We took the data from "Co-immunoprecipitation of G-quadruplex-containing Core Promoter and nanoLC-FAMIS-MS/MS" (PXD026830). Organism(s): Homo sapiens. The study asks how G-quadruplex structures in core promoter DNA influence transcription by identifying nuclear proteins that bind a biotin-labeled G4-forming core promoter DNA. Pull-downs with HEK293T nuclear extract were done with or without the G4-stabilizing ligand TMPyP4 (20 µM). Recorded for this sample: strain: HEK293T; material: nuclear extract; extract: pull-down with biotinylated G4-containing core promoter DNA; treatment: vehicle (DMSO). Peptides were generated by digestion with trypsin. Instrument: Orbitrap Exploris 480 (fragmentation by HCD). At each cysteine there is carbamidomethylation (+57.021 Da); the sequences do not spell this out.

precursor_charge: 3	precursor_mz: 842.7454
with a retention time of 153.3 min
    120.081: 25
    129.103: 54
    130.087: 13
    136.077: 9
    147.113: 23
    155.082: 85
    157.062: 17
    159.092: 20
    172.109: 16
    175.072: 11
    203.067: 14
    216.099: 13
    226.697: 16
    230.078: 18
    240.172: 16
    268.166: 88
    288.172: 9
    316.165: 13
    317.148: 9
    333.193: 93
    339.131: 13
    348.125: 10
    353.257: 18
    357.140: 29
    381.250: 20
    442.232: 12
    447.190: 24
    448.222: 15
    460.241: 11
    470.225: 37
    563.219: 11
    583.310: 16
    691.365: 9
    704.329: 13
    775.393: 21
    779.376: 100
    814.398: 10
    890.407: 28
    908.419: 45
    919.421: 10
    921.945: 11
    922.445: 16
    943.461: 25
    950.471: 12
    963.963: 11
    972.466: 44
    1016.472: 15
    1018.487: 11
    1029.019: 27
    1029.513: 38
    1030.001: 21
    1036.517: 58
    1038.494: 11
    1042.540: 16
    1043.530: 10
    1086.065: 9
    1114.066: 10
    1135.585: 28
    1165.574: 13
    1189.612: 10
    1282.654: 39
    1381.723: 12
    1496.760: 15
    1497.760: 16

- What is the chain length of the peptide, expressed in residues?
  22 residues.

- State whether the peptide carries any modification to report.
  No.

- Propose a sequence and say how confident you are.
  SDPGLLTNTMDVFVKEPSFDWK
Assignment confidence: high

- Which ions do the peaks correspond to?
  147.113: y1
333.193: y2
448.222: y3
779.376: y6
908.419: y7
1036.517: y8
1135.585: y9
1282.654: y10
1381.723: y11
691.365: y11++
1496.760: y12
814.398: y13++
921.945: y15++
972.466: y16++
1029.019: y17++
1114.066: y19++
775.393: y20+++
203.067: b2
357.140: b4
470.225: b5
583.310: b6
129.103: y1-H2O
130.087: y1-NH3
316.165: y2-NH3
216.099: y3-NH3++
890.407: y7-H2O
963.963: y16-NH3++
339.131: b4-H2O
175.072: a2
442.232: a5
155.082: int. PG
268.166: int. PGL
317.148: int. TNT
348.125: int. TMD
381.250: int. PGLL
447.190: int. TMDV
120.081: F immonium
159.092: W immonium
922.445: y15++ isotope
1029.513: y17++ isotope
1497.760: y12 isotope